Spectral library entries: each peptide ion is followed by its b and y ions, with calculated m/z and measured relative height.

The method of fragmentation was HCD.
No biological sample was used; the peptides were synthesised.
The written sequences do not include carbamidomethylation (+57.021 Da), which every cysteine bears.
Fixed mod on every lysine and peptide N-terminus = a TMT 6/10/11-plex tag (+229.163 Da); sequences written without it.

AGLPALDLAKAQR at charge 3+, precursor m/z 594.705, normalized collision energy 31
productMz: 175.119, abundance: 14.0, ann: y_1
productMz: 301.207, abundance: 5.0, ann: b_1
productMz: 303.178, abundance: 1.0, ann: y_2
productMz: 358.229, abundance: 4.0, ann: b_2
productMz: 366.240, abundance: 1.0, ann: y_4 2+
productMz: 374.215, abundance: 2.0, ann: y_3
productMz: 401.758, abundance: 2.0, ann: y_5 2+
productMz: 458.301, abundance: 100.0, ann: y_6 2+
productMz: 471.313, abundance: 21.0, ann: b_3
productMz: 515.814, abundance: 3.0, ann: y_7 2+
productMz: 572.356, abundance: 1.0, ann: y_8 2+
productMz: 639.403, abundance: 10.0, ann: b_5
productMz: 656.401, abundance: 18.0, ann: y_10 2+
productMz: 704.950, abundance: 7.0, ann: b_10 2+
productMz: 712.943, abundance: 1.0, ann: y_11 2+
productMz: 731.473, abundance: 1.0, ann: y_4
productMz: 740.469, abundance: 5.0, ann: b_11 2+
productMz: 741.454, abundance: 7.0, ann: y_12 2+
productMz: 752.487, abundance: 2.0, ann: b_6
productMz: 802.510, abundance: 2.0, ann: y_5
productMz: 804.498, abundance: 10.0, ann: b_12 2+
productMz: 867.514, abundance: 22.0, ann: b_7
productMz: 915.594, abundance: 1.0, ann: y_6

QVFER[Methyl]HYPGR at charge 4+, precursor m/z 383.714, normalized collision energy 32
productMz: 120.081, abundance: 28.0, ann: F immonium
productMz: 165.100, abundance: 16.0, ann: y_3 2+
productMz: 175.119, abundance: 28.0, ann: y_1
productMz: 232.140, abundance: 17.0, ann: y_2
productMz: 246.632, abundance: 2.0, ann: y_4 2+
productMz: 315.161, abundance: 4.0, ann: y_5 2+
productMz: 329.193, abundance: 100.0, ann: y_3
productMz: 358.229, abundance: 52.0, ann: b_1
productMz: 400.220, abundance: 5.0, ann: y_6 2+
productMz: 452.266, abundance: 56.0, ann: b_5 2+
productMz: 457.297, abundance: 24.0, ann: b_2
productMz: 464.741, abundance: 20.0, ann: y_7 2+
productMz: 492.257, abundance: 12.0, ann: y_4
productMz: 520.796, abundance: 28.0, ann: b_6 2+
productMz: 538.275, abundance: 24.0, ann: y_8 2+
productMz: 587.809, abundance: 3.0, ann: y_9 2+
productMz: 604.366, abundance: 6.0, ann: b_3
productMz: 629.315, abundance: 5.0, ann: y_5
productMz: 733.408, abundance: 10.0, ann: b_4
productMz: 903.525, abundance: 2.0, ann: b_5

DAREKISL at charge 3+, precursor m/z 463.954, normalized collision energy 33
productMz: 132.102, abundance: 3.0, ann: y_1
productMz: 219.134, abundance: 7.0, ann: y_2
productMz: 286.671, abundance: 4.0, ann: b_3 2+
productMz: 345.197, abundance: 58.0, ann: b_1
productMz: 351.193, abundance: 1.0, ann: b_4 2+
productMz: 416.234, abundance: 2.0, ann: b_2
productMz: 523.332, abundance: 100.0, ann: y_7 2+
productMz: 572.335, abundance: 1.0, ann: b_3
productMz: 689.476, abundance: 1.0, ann: y_4
productMz: 818.518, abundance: 2.0, ann: y_5

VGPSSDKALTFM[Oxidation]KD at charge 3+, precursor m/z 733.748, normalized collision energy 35
productMz: 329.239, abundance: 100.0, ann: b_1
productMz: 386.260, abundance: 39.3, ann: b_2
productMz: 491.303, abundance: 20.2, ann: y_2
productMz: 565.335, abundance: 22.6, ann: b_7 2+
productMz: 570.345, abundance: 6.0, ann: b_4
productMz: 600.853, abundance: 47.6, ann: b_8 2+
productMz: 638.338, abundance: 6.0, ann: y_3
productMz: 657.395, abundance: 46.4, ann: b_9 2+
productMz: 707.919, abundance: 35.7, ann: b_10 2+
productMz: 714.420, abundance: 28.6, ann: y_8 2+
productMz: 772.404, abundance: 60.7, ann: b_6
productMz: 781.453, abundance: 10.7, ann: b_11 2+
productMz: 785.406, abundance: 4.8, ann: y_4
productMz: 815.450, abundance: 2.4, ann: y_10 2+
productMz: 854.971, abundance: 2.4, ann: b_12 2+
productMz: 886.454, abundance: 7.1, ann: y_5
productMz: 907.492, abundance: 4.8, ann: y_12 2+
productMz: 936.003, abundance: 14.3, ann: y_13 2+
productMz: 999.538, abundance: 3.6, ann: y_6
productMz: 1070.575, abundance: 2.4, ann: y_7
productMz: 1129.662, abundance: 1.2, ann: b_7
productMz: 1200.699, abundance: 2.4, ann: b_8
productMz: 1313.783, abundance: 1.2, ann: b_9

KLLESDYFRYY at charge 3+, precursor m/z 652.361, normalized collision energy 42
productMz: 182.081, abundance: 7.0, ann: y_1
productMz: 294.218, abundance: 23.0, ann: b_1 2+
productMz: 345.145, abundance: 7.0, ann: y_2
productMz: 350.760, abundance: 22.0, ann: b_2 2+
productMz: 407.302, abundance: 13.0, ann: b_3 2+
productMz: 471.823, abundance: 16.0, ann: b_4 2+
productMz: 501.246, abundance: 4.0, ann: y_3
productMz: 515.339, abundance: 3.0, ann: b_5 2+
productMz: 572.853, abundance: 100.0, ann: b_6 2+
productMz: 587.428, abundance: 7.0, ann: b_1
productMz: 648.314, abundance: 13.0, ann: y_4
productMz: 654.384, abundance: 14.0, ann: b_7 2+
productMz: 727.918, abundance: 6.0, ann: b_8 2+
productMz: 811.377, abundance: 35.0, ann: y_5
productMz: 926.404, abundance: 3.0, ann: y_6
productMz: 942.639, abundance: 1.0, ann: b_4
productMz: 1013.436, abundance: 8.0, ann: y_7
productMz: 1142.479, abundance: 5.0, ann: y_8
productMz: 1144.698, abundance: 5.0, ann: b_6
productMz: 1255.563, abundance: 2.0, ann: y_9
productMz: 1368.647, abundance: 4.0, ann: y_10

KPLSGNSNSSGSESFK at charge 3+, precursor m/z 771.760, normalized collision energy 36
productMz: 294.218, abundance: 23.9, ann: b_1 2+
productMz: 376.276, abundance: 54.3, ann: y_1
productMz: 399.286, abundance: 15.2, ann: b_3 2+
productMz: 442.802, abundance: 23.9, ann: b_4 2+
productMz: 471.313, abundance: 19.6, ann: b_5 2+
productMz: 523.344, abundance: 39.1, ann: y_2
productMz: 528.334, abundance: 60.9, ann: b_6 2+
productMz: 571.850, abundance: 32.6, ann: b_7 2+
productMz: 587.428, abundance: 82.6, ann: b_1
productMz: 610.376, abundance: 73.9, ann: y_3
productMz: 628.872, abundance: 100.0, ann: b_8 2+
productMz: 672.388, abundance: 63.0, ann: b_9 2+
productMz: 715.904, abundance: 37.0, ann: b_10 2+
productMz: 744.415, abundance: 34.8, ann: b_11 2+
productMz: 787.931, abundance: 17.4, ann: b_12 2+
productMz: 826.451, abundance: 32.6, ann: y_5
productMz: 852.452, abundance: 30.4, ann: b_13 2+
productMz: 863.926, abundance: 15.2, ann: y_15 2+
productMz: 883.472, abundance: 71.7, ann: y_6
productMz: 895.968, abundance: 17.4, ann: b_14 2+
productMz: 969.502, abundance: 6.5, ann: b_15 2+
productMz: 970.504, abundance: 54.3, ann: y_7
productMz: 1055.661, abundance: 6.5, ann: b_6
productMz: 1057.536, abundance: 37.0, ann: y_8
productMz: 1171.579, abundance: 17.4, ann: y_9
productMz: 1256.736, abundance: 6.5, ann: b_8
productMz: 1258.611, abundance: 6.5, ann: y_10
productMz: 1726.844, abundance: 8.7, ann: y_15

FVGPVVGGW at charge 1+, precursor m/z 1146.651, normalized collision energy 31
productMz: 205.097, abundance: 2.0, ann: y_1
productMz: 262.119, abundance: 3.0, ann: y_2
productMz: 319.140, abundance: 3.0, ann: y_3
productMz: 377.239, abundance: 71.0, ann: b_1
productMz: 418.208, abundance: 9.0, ann: y_4
productMz: 476.307, abundance: 76.0, ann: b_2
productMz: 533.328, abundance: 53.0, ann: b_3
productMz: 614.330, abundance: 13.0, ann: y_6
productMz: 630.381, abundance: 11.0, ann: b_4
productMz: 671.351, abundance: 10.0, ann: y_7
productMz: 729.450, abundance: 100.0, ann: b_5
productMz: 770.420, abundance: 6.0, ann: y_8
productMz: 828.518, abundance: 74.0, ann: b_6
productMz: 885.540, abundance: 29.0, ann: b_7
productMz: 942.561, abundance: 21.0, ann: b_8

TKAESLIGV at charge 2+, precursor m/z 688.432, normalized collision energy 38
productMz: 118.086, abundance: 1.0, ann: y_1
productMz: 175.108, abundance: 4.0, ann: y_2
productMz: 288.192, abundance: 2.0, ann: y_3
productMz: 331.218, abundance: 2.0, ann: b_1
productMz: 444.781, abundance: 22.0, ann: b_4 2+
productMz: 488.297, abundance: 73.0, ann: b_5 2+
productMz: 544.839, abundance: 100.0, ann: b_6 2+
productMz: 601.381, abundance: 37.0, ann: b_7 2+
productMz: 629.892, abundance: 14.0, ann: b_8 2+
productMz: 888.555, abundance: 2.0, ann: b_4
productMz: 975.588, abundance: 4.0, ann: b_5
productMz: 1045.646, abundance: 2.0, ann: y_8
productMz: 1088.672, abundance: 4.0, ann: b_6

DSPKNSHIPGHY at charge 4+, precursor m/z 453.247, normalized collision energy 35
productMz: 182.081, abundance: 15.0, ann: y_1
productMz: 237.111, abundance: 3.0, ann: y_4 2+
productMz: 319.140, abundance: 26.0, ann: y_2
productMz: 345.197, abundance: 18.0, ann: b_1
productMz: 362.182, abundance: 2.0, ann: y_6 2+
productMz: 376.162, abundance: 9.0, ann: y_3
productMz: 408.896, abundance: 22.0, ann: b_7 3+
productMz: 432.229, abundance: 10.0, ann: b_2
productMz: 443.774, abundance: 29.0, ann: b_4 2+
productMz: 446.591, abundance: 10.0, ann: b_8 3+
productMz: 473.214, abundance: 53.0, ann: y_4
productMz: 489.263, abundance: 5.0, ann: y_11 3+
productMz: 497.949, abundance: 10.0, ann: b_10 3+
productMz: 500.795, abundance: 39.0, ann: b_5 2+
productMz: 543.635, abundance: 2.0, ann: b_11 3+
productMz: 544.311, abundance: 100.0, ann: b_6 2+
productMz: 586.298, abundance: 9.0, ann: y_5
productMz: 612.841, abundance: 61.0, ann: b_7 2+
productMz: 669.383, abundance: 12.0, ann: b_8 2+
productMz: 746.420, abundance: 7.0, ann: b_10 2+

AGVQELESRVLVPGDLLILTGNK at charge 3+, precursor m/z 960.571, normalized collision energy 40
productMz: 301.207, abundance: 16.0, ann: b_1
productMz: 358.229, abundance: 21.0, ann: b_2
productMz: 376.276, abundance: 34.0, ann: y_1
productMz: 457.297, abundance: 18.0, ann: b_3
productMz: 490.319, abundance: 15.0, ann: y_2
productMz: 547.340, abundance: 39.0, ann: y_3
productMz: 585.356, abundance: 19.0, ann: b_4
productMz: 600.333, abundance: 27.0, ann: b_9 2+
productMz: 648.388, abundance: 50.0, ann: y_4
productMz: 649.867, abundance: 12.0, ann: b_10 2+
productMz: 706.409, abundance: 31.0, ann: b_11 2+
productMz: 714.398, abundance: 29.0, ann: b_5
productMz: 755.943, abundance: 30.0, ann: b_12 2+
productMz: 761.472, abundance: 39.0, ann: y_5
productMz: 827.482, abundance: 12.0, ann: b_6
productMz: 832.980, abundance: 4.0, ann: b_14 2+
productMz: 874.556, abundance: 19.0, ann: y_6
productMz: 890.494, abundance: 100.0, ann: b_15 2+
productMz: 947.036, abundance: 27.0, ann: b_16 2+
productMz: 956.525, abundance: 24.0, ann: b_7
productMz: 962.593, abundance: 16.0, ann: y_16 2+
productMz: 987.640, abundance: 7.0, ann: y_7
productMz: 1003.578, abundance: 40.0, ann: b_17 2+
productMz: 1043.557, abundance: 8.0, ann: b_8
productMz: 1060.120, abundance: 15.0, ann: b_18 2+
productMz: 1100.724, abundance: 18.0, ann: y_8
productMz: 1116.662, abundance: 5.0, ann: b_19 2+
productMz: 1290.252, abundance: 5.0, ann: y_22 2+
productMz: 1298.727, abundance: 5.0, ann: b_10
productMz: 1369.825, abundance: 25.0, ann: y_11
productMz: 1411.811, abundance: 5.0, ann: b_11
productMz: 1510.879, abundance: 7.0, ann: b_12
productMz: 1779.980, abundance: 6.0, ann: b_15

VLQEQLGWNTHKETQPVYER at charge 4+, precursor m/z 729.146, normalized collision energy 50
productMz: 175.119, abundance: 36.0, ann: y_1
productMz: 304.162, abundance: 4.0, ann: y_2
productMz: 329.239, abundance: 100.0, ann: b_1
productMz: 442.323, abundance: 92.0, ann: b_2
productMz: 467.225, abundance: 8.0, ann: y_3
productMz: 566.293, abundance: 3.0, ann: y_4
productMz: 570.381, abundance: 68.0, ann: b_3
productMz: 663.346, abundance: 17.0, ann: y_5
productMz: 689.880, abundance: 3.0, ann: y_9 2+
productMz: 699.424, abundance: 40.0, ann: b_4
productMz: 758.409, abundance: 1.0, ann: y_10 2+
productMz: 791.405, abundance: 3.0, ann: y_6
productMz: 827.482, abundance: 23.0, ann: b_5
productMz: 892.452, abundance: 8.0, ann: y_7
productMz: 940.567, abundance: 5.0, ann: b_6
productMz: 997.588, abundance: 5.0, ann: b_7
productMz: 1021.495, abundance: 6.0, ann: y_8